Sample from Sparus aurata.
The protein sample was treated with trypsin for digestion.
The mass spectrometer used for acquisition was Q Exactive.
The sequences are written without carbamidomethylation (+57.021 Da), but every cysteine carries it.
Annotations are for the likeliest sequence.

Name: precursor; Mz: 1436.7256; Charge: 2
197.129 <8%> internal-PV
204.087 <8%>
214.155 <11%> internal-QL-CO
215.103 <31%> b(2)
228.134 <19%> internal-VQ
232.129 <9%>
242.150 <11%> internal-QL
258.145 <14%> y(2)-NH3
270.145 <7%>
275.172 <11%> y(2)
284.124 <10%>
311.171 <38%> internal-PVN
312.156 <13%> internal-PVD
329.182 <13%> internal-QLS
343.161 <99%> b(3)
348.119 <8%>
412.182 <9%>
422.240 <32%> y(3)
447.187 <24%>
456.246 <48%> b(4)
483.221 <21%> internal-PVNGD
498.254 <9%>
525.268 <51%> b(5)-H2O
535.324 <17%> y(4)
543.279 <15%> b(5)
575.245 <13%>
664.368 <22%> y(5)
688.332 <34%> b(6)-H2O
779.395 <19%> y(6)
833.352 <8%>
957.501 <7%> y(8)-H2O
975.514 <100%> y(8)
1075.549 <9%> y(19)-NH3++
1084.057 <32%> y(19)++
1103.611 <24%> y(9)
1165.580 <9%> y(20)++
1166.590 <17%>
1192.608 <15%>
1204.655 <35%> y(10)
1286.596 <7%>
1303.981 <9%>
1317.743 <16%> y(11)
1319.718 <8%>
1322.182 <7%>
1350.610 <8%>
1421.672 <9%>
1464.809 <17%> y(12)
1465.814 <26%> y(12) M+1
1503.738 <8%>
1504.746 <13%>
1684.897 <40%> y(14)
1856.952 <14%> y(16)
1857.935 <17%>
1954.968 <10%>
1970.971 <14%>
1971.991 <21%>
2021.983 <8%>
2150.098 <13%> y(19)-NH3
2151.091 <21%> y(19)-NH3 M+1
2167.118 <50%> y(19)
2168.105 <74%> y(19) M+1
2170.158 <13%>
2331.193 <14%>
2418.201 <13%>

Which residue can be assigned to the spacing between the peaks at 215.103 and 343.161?
Gap: 128.058 | Match: glutamine (Q) | Residue mass: 128.059

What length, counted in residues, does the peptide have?
25 residues in total.

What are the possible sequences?
DVQLSYPVNGDGYFLTKPVDELFQK - almost certain, 99%

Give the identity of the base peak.
m/z 975.514 corresponds to y(8), i.e. the last 8 residues (PVDELFQK), charge 1+.